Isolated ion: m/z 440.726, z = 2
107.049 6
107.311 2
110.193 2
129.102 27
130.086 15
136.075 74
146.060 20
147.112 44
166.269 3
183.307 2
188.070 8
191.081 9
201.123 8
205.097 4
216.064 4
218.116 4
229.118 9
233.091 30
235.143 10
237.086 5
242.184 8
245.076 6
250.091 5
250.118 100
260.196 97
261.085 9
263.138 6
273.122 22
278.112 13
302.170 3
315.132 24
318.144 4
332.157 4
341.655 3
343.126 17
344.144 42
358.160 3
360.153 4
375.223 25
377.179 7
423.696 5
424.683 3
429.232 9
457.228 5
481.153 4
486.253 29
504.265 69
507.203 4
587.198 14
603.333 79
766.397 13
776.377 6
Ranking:
1. NYVEDLK: 0.99
Chemical formula: C39H61N9O14; Theoretical neutral mass: 879.4338 Da; Matched intensity: 76%; Cleavages seen: 6 of 6; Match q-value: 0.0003; Species: Blautia producta; Precursor neutral mass: 879.437 Da; Stretches of unproven order: none
Peak assignments:
107.049 6 ?
107.311 2 ?
110.193 2 ?
129.102 27 y1-H2O
130.086 15 y1-NH3
136.075 74 imm Y
146.060 20 ?
147.112 44 y1
166.269 3 ?
183.307 2 ?
188.070 8 ?
191.081 9 ?
201.123 8 VE-CO internal
205.097 4 ?
216.064 4 ?
218.116 4 ?
229.118 9 VE internal
233.091 30 ?
235.143 10 YV-CO internal
237.086 5 ?
242.184 8 y2-H2O
245.076 6 ED internal
250.091 5 ?
250.118 100 a2
260.196 97 y2
261.085 9 b2-NH3
263.138 6 YV internal
273.122 22 ?
278.112 13 b2
302.170 3 y5++
315.132 24 ?
318.144 4 ?
332.157 4 ?
341.655 3 ?
343.126 17 ?
344.144 42 VED internal
358.160 3 EDL internal
360.153 4 b3-NH3
375.223 25 y3
377.179 7 b3
423.696 5 ?
424.683 3 ?
429.232 9 ?
457.228 5 VEDL internal
481.153 4 ?
486.253 29 y4-H2O
504.265 69 y4
507.203 4 YVED internal
587.198 14 ?
603.333 79 y5
766.397 13 y6
776.377 6 ?

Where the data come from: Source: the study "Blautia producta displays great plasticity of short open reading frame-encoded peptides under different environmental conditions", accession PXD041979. Source organism: Blautia producta ATCC 27340 = DSM 2950. These conditions combined YCFA or BHI medium, different pH values and supplements (yeast extract, short-chain fatty acids or LPS). Full proteomes and low-molecular-weight fractions (after acidic or basic depletion of large proteins) were analysed by bottom-up proteomics, and two conditions were also analysed by top-down proteomics. The sample: strain: DSM 2950; genome: CP039126; material: cells; time: exponential phase; medium: YCFA; extract: low-molecular-weight fraction, basic depletion (ACN/TEAB). Protein digestion was performed with trypsin. Which fragmentation method? HCD.